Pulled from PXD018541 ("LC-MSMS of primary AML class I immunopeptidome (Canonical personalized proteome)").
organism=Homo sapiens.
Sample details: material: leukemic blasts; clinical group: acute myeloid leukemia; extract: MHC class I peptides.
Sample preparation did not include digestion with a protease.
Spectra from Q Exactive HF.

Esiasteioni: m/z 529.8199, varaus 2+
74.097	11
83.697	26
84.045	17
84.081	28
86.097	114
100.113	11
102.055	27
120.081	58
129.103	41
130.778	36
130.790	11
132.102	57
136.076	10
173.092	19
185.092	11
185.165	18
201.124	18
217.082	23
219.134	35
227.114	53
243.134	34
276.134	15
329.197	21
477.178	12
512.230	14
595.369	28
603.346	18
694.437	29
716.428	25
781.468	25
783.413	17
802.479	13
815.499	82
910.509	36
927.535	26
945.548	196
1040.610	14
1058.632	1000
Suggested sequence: SRVIRVSEL
How sure: 0.99
Monoisotopic mass: 1057.6244 Da | Precursor mass error: +0.8 ppm | Matched intensity: 70% | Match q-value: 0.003 | Protein: Kinesin-like protein KIF20B (KIF20B, Q96Q89) | Protein positions: 368-376 | Observed mass: 1057.625 Da | Residues whose order the peaks leave open: S1-R2, R5-E8
Peak annotations: y1 +L = 132.102 | y5 = 603.346 | y6 +I = 716.428 | y7 +V = 815.499 | b8 = 927.535 | y2-H2O = 243.134 | b2-NH3 = 227.114 | b5-NH3 = 595.369 | b6-NH3 = 694.437 | b7-NH3 = 781.468 | b8-NH3 = 910.509 | parent = 1058.632 | Imm-E-H2O = 84.045 | Imm-L/I = 86.097 | Imm-E = 102.055